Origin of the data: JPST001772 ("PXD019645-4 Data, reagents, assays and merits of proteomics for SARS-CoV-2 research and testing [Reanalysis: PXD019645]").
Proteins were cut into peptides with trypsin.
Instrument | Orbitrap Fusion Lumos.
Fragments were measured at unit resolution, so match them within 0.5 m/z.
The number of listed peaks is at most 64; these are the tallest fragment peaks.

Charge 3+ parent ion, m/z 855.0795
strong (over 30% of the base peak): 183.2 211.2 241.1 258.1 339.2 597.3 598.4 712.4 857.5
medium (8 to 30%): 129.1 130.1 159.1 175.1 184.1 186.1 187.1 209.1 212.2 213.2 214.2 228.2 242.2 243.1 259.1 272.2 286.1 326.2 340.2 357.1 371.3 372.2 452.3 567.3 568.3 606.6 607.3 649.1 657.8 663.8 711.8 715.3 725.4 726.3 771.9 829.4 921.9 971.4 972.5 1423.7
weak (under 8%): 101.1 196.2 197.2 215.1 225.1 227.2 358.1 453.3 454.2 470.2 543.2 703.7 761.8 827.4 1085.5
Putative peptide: SVLEEYGQDLDQLGEGDRVGVER
Posterior probability: 90%
Could also be: nothing close
Mods: none; Calculated mass: 2562.2198 Da; Mass error: -1.2 ppm
Peak annotations: 159.1 (a2) | 175.1 (y1) | 187.1 (b2) | 272.2 (a3) | 286.1 (y2-H2O) | 657.8 (y12++) | 712.4 (y19+++) | 715.3 (y6 or y13++) | 771.9 (y14++) | 829.4 (y15++) | 921.9 (y17++)